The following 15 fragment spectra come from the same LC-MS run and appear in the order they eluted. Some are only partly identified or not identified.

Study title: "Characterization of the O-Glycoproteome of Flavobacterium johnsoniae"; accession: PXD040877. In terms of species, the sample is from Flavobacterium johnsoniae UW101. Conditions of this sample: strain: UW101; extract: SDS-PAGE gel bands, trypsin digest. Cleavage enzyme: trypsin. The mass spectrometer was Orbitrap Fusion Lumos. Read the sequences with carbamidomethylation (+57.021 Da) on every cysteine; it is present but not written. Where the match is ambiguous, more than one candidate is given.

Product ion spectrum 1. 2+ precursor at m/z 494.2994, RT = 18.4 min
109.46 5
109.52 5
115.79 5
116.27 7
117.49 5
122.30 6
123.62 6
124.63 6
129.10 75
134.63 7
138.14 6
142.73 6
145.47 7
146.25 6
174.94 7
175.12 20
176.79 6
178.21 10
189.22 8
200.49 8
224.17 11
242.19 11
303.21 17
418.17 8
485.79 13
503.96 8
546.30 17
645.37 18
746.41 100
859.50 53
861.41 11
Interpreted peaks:
y1: 175.12
y2: 303.21
y4: 546.30
y5: 645.37
y6: 746.41
y7: 859.50
b2: 242.19
b2-H2O: 224.17
Hits:
1) KLTVNEKR | firm, 99%
Source protein: Translocation and assembly module TamB C-terminal domain-containing protein (Fjoh_1899, A5FIP0); Position in protein: 380-387

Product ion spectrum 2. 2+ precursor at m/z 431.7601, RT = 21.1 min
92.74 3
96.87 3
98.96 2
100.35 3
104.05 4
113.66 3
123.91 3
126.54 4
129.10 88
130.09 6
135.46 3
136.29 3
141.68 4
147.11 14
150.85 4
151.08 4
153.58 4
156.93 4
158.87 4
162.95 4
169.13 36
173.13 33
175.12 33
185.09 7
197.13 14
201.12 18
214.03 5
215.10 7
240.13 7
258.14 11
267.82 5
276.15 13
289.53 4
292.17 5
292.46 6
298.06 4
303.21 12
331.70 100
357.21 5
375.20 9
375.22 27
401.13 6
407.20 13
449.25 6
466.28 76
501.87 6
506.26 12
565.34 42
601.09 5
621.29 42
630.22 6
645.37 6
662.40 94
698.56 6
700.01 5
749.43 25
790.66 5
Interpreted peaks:
y1: 175.12
y2: 303.21
y3: 466.28
y4: 565.34
y5: 662.40
y5²⁺: 331.70
y6: 749.43
y6²⁺: 375.22
b2: 201.12
y3-NH3: 449.25
y5-NH3: 645.37
a2: 173.13
PV-CO internal: 169.13
SP internal: 185.09
PV internal: 197.13
YK internal: 292.17
Hits:
1) ISPVYKR | firm, 99%
Source protein: Peptidase family S33 (Fjoh_2171, A5FHX2); Position in protein: 218-224
Apparently also in the isolation window: LKDVMEK, 2+, precursor 431.74. Ions: y1 147.11, y2 276.15, b3 357.21, y3 407.20, y4 506.26, y5 621.29

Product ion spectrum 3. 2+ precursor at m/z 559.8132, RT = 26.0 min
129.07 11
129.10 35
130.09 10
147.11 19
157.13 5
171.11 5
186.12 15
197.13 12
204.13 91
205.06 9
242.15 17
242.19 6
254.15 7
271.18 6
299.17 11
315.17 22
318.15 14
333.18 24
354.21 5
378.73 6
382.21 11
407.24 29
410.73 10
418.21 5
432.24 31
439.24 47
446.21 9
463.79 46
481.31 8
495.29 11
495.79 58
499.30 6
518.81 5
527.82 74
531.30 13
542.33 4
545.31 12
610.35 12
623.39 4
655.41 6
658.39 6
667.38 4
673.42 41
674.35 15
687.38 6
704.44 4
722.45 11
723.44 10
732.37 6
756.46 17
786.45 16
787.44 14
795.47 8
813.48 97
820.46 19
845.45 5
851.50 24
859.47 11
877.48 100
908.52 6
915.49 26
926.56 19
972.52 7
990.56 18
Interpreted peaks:
y1: 147.11
y2: 204.13
y3: 333.18
y4: 432.24
y6: 673.42
y7: 820.46
y7²⁺: 410.73
y8: 877.48
y8²⁺: 439.24
y9: 990.56
y9²⁺: 495.79
y10²⁺: 531.30
b2: 129.07
b3: 242.15
b4: 299.17
b5: 446.21
b7: 687.38
b8: 786.45
b9: 915.49
b10: 972.52
y1-H2O: 129.10
y1-NH3: 130.09
y2-H2O: 186.12
y3-H2O: 315.17
y5-H2O: 542.33
y6-H2O: 655.41
y7-CH4SO: 756.46
y7-CH4SO²⁺: 378.73
y8-CH4SO: 813.48
y8-H2O: 859.47
y8-CH4SO²⁺: 407.24
y9-CH4SO: 926.56
y9-CH4SO²⁺: 463.79
y10-CH4SO²⁺: 499.30
b5-CH4SO: 382.21
b6-CH4SO: 495.29
b7-CH4SO: 623.39
b8-CH4SO: 722.45
b9-CH4SO: 851.50
b10-CH4SO: 908.52
a4: 271.18
a5: 418.21
prec-CH4SO²⁺: 527.82
LG internal: 171.11
GM[Oxidation] internal: 205.06
LK internal: 242.19
LGM[Oxidation] internal: 318.15
Hits:
1) GALGM[Oxidation]LKVEGK | firm, 99%
Source protein: Copper-containing nitrite reductase (Fjoh_2418, A5FH74); Position in protein: 323-333

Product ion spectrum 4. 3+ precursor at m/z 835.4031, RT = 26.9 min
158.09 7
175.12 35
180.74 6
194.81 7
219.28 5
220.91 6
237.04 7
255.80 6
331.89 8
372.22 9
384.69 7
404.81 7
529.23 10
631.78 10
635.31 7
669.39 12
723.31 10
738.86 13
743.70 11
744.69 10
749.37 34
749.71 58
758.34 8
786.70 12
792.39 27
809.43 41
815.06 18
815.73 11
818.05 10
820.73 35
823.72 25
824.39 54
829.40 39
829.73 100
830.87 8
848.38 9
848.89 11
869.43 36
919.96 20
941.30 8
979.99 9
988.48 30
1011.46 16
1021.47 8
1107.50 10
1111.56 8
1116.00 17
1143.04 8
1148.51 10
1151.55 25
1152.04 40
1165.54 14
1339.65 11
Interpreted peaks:
y1: 175.12
y6: 809.43
y13²⁺: 869.43
y14²⁺: 919.96
y15²⁺: 988.48
y18³⁺: 749.37
y19³⁺: 792.39
b5: 529.23
b9: 1011.46
b10: 1148.51
b11²⁺: 631.78
b14²⁺: 848.38
b18²⁺: 1116.00
b19²⁺: 1165.54
y1-NH3: 158.09
y8-NH3: 1111.56
y10-NH3: 1339.65
y11-NH3²⁺: 738.86
b18-NH3²⁺: 1107.50
prec-H2O³⁺: 829.40
prec-NH3³⁺: 829.73
y18³⁺ 13C: 749.71
b14²⁺ 13C: 848.89
Hits:
1) EEGGRHTPFHNNYRPQFYVR | good, 90%
Source protein: Elongation factor Tu (tuf, A5FIJ9); Position in protein: 316-335

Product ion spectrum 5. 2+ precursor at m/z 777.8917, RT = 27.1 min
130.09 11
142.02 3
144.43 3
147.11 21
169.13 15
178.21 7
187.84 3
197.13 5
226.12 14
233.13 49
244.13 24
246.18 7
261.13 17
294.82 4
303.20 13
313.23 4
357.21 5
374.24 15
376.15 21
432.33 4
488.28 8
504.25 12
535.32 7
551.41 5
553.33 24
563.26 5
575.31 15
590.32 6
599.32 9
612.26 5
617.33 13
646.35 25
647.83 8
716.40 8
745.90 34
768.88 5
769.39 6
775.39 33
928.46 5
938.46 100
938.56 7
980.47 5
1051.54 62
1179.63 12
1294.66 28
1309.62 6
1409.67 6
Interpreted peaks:
y1: 147.11
y2: 246.18
y3: 303.20
y4: 374.24
y5: 488.28
y6: 575.31
y7: 646.35
y8: 775.39
y9: 938.46
y10: 1051.54
y11: 1179.63
y11²⁺: 590.32
y12: 1294.66
y12²⁺: 647.83
b2: 261.13
b3: 376.15
b4: 504.25
b5: 617.33
b8: 980.47
y1-NH3: 130.09
y4-NH3: 357.21
b2-CH4SO: 197.13
b5-CH4SO: 553.33
b5-H2O: 599.32
b6-CH4SO: 716.40
a2: 233.13
prec-CH4SO²⁺: 745.90
prec-H2O²⁺: 768.88
DK internal: 244.13
prec-H2O²⁺ 13C: 769.39
Hits:
1) M[Oxidation]IDKLYEASNAGVK | firm, 99%
Source protein: Polyphosphate kinase (ppk, A5FB84); Position in protein: 541-554

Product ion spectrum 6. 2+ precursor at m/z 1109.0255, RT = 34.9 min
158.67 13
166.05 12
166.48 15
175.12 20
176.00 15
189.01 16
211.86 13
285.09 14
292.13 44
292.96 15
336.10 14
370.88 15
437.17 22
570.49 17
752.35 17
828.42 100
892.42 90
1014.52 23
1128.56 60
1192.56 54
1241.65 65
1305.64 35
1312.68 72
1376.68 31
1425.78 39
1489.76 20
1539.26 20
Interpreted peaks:
y1: 175.12
y7: 892.42
y10: 1192.56
y11: 1305.64
y12: 1376.68
y13: 1489.76
b4: 437.17
y7-CH4SO: 828.42
y9-CH4SO: 1014.52
y10-CH4SO: 1128.56
y11-CH4SO: 1241.65
y12-CH4SO: 1312.68
Hits:
1) YDSAYQLAINSVPSKM[Oxidation]EER | good, 90%
Source protein: DNA uptake lipoprotein-like protein (Fjoh_3469, A5FE81); Position in protein: 206-224

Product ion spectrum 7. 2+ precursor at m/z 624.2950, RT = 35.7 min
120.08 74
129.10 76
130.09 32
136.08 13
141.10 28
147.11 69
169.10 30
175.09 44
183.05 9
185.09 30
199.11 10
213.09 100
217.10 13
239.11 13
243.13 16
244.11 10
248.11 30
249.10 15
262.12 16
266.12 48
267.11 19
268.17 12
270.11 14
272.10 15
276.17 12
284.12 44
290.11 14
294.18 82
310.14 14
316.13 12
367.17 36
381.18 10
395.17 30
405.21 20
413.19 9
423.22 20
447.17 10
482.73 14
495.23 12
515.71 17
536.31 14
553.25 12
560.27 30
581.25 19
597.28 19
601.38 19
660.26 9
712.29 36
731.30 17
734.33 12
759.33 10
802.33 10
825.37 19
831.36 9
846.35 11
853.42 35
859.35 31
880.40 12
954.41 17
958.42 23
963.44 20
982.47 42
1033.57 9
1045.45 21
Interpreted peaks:
y1: 147.11
y2: 294.18
y3: 423.22
y4: 536.31
y6: 853.42
y7: 982.47
y8²⁺: 560.27
b3: 266.12
b4: 395.17
b5: 581.25
b6: 712.29
b7: 825.37
b7²⁺: 413.19
b8: 954.41
y1-H2O: 129.10
y1-NH3: 130.09
y2-H2O: 276.17
y3-H2O: 405.21
b3-H2O: 248.11
a4: 367.17
a5: 553.25
HE-CO internal: 239.11
IE internal: 243.13
HE-H2O internal: 249.10
HE internal: 267.11
EW internal: 316.13
EWM internal: 447.17
imm. F: 120.08
Hits:
1) GAHEWMIEFK | firm, 99%
Source protein: GH3 auxin-responsive promoter (Fjoh_1713, A5FJ81); Position in protein: 414-423

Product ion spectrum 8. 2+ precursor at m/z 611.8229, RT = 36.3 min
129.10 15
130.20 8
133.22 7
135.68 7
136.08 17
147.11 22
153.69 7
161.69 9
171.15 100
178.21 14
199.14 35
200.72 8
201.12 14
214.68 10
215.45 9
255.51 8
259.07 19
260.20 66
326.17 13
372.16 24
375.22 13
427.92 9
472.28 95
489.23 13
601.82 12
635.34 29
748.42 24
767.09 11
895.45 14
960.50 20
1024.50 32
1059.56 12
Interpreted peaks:
y1: 147.11
y2: 260.20
y3: 375.22
y4: 472.28
y5: 635.34
y6: 748.42
y7: 895.45
y8: 1024.50
b2: 199.14
y1-H2O: 129.10
y8-CH4SO: 960.50
a2: 171.15
PDL internal: 326.17
VEM[Oxidation]L internal: 489.23
imm. Y: 136.08
Hits:
1) VVEM[Oxidation]LYPDLK | firm, 99%
Source protein: Translocation and assembly module TamB C-terminal domain-containing protein (Fjoh_4592, A5FB26); Position in protein: 627-636

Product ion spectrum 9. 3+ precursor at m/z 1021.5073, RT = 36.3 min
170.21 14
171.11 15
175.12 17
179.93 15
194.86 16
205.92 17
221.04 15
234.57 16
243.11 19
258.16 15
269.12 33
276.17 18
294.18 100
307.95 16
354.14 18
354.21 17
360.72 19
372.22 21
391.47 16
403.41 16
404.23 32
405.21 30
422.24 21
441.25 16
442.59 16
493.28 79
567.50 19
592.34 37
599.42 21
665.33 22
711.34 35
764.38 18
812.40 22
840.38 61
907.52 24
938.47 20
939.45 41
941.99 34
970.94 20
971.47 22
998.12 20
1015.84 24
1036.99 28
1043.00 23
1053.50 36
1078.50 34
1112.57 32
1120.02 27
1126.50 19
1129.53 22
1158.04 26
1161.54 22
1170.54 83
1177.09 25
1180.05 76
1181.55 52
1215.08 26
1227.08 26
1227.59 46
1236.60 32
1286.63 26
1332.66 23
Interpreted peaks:
y2: 294.18
y3: 422.24
y4: 493.28
y5: 592.34
y8: 907.52
b8: 711.34
b9: 840.38
b10: 939.45
b11: 1053.50
b12: 1181.55
b21²⁺: 1078.50
y2-H2O: 276.17
y3-H2O: 404.23
y3-NH3: 405.21
b4-H2O: 269.12
b22-H2O²⁺: 1120.02
b23-H2O²⁺: 1170.54
b24-H2O²⁺: 1227.08
prec-NH3³⁺: 1015.84
GL internal: 171.11
NQ internal: 243.11
SHE internal: 354.14
Hits:
1) AGTGLSSHEVNQPGAYRDVTDTTIVAQFK | good, 90%
Source protein: Isoleucine--tRNA ligase (ileS, A5FM29); Position in protein: 187-215

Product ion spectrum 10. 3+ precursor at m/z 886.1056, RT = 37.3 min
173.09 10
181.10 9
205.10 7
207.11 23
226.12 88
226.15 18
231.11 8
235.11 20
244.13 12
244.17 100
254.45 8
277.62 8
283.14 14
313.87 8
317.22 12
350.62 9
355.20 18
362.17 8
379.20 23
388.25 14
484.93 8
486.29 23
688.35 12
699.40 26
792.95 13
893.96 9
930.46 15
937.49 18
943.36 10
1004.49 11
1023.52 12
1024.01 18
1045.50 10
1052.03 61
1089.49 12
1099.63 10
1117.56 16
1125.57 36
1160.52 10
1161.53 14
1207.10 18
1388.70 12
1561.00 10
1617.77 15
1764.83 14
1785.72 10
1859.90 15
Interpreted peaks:
y2: 244.17
y4: 486.29
y6: 688.35
y14²⁺: 792.95
y17²⁺: 937.49
y19²⁺: 1023.52
y20²⁺: 1052.03
y21²⁺: 1125.57
b2: 173.09
b3: 244.13
y2-H2O: 226.15
y3-H2O: 355.20
b3-H2O: 226.12
FG internal: 205.10
AY-CO internal: 207.11
AY internal: 235.11
y19²⁺ 13C: 1024.01
Hits:
1) ATAYFGGDSSDATKRIEVVSDIEPK | good, 90%
Source protein: Glutamine cyclotransferase (Fjoh_4569, A5FB48); Position in protein: 96-120

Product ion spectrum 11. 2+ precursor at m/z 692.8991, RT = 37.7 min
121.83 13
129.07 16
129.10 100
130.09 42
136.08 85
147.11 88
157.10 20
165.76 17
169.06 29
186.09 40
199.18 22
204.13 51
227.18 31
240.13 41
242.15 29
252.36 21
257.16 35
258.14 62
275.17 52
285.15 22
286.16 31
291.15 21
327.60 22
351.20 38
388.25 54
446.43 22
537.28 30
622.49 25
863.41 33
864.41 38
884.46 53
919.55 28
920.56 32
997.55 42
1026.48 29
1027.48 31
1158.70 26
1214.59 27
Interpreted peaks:
y1: 147.11
y2: 275.17
y3: 388.25
y8: 919.55
b5: 537.28
b8: 884.46
b9: 997.55
y1-H2O: 129.10
y1-NH3: 130.09
y2-H2O: 257.16
y2-NH3: 258.14
y8 13C: 920.56
Hits:
1) INTHALSFILQK | firm, 99%
Source protein: AsmA family protein (Fjoh_4317, A5FBT6); Position in protein: 235-246

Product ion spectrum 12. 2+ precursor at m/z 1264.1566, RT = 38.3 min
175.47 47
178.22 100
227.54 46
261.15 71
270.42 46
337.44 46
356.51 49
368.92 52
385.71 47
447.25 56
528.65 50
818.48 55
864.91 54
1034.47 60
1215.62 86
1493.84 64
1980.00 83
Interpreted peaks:
y2: 261.15
y4: 447.25
y10: 1034.47
b15: 1493.84
b20: 1980.00
Hits:
1) VAVNAGIDASRLNVIANGEDTSVNK | tentative, 60%

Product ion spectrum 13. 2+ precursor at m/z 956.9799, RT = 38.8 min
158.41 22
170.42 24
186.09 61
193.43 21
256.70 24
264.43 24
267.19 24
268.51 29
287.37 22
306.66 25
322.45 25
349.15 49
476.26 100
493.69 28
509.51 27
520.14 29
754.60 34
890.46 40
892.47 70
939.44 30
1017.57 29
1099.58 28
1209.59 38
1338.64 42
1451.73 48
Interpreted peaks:
y4: 476.26
y10: 1209.59
y11: 1338.64
y12: 1451.73
b2: 186.09
b3: 349.15
Hits:
1) ANYILEFQNKTDFPGR | good, 90%
Source protein: RagB/SusD domain protein (Fjoh_2432, A5FH57); Position in protein: 117-132

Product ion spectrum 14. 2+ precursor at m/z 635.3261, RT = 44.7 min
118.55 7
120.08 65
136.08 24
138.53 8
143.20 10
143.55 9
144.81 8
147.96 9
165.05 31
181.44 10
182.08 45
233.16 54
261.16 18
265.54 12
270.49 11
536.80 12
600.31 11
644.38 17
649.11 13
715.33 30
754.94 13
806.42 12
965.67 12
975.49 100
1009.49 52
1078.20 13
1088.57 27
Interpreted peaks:
y1: 182.08
y8: 1009.49
b2: 261.16
b8: 975.49
b9: 1088.57
a2: 233.16
imm. F: 120.08
imm. Y: 136.08
Hits:
1) FLNLRTDDLY | good, 90%
Source protein: Cell division protein FtsX (ftsX, A5FMG4); Position in protein: 282-291

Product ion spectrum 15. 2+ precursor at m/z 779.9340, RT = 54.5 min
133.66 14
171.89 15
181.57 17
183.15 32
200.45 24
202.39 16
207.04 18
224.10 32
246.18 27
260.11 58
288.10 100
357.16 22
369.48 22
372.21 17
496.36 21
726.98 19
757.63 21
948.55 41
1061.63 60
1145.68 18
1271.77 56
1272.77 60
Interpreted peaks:
y2: 246.18
y8: 948.55
y9: 1061.63
y11: 1271.77
b2: 288.10
a2: 260.11
a3: 357.16
y11 13C: 1272.77
Hits:
1) [Acetyl]-MNPILSQNLFLVK | good, 90%
Source protein: Scramblase family protein (Fjoh_5036, A5F9T2); Position in protein: 1-13